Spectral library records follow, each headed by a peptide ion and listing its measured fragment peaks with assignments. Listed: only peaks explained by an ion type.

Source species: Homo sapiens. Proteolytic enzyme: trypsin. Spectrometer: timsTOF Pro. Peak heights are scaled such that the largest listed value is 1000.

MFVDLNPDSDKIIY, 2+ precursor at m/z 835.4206
    251.123|407 "a2"
    279.119|266 "b2"
    295.166|114 "y2"
    493.211|736 "b4"
    543.240|566 "internal PDSDK"
    606.291|177 "b5"
    656.329|623 "internal PDSDKI"
    692.347|149 "a6"
    703.317|177 "b6-NH3"
    720.343|370 "b6"
    738.399|195 "y6"
    744.876|227 "b13(2+)"
    950.479|1000 "y8"
    1064.527|601 "y9"
    1292.617|125 "y11"
    1375.644|232 "b12"
Confidence in the match: 99%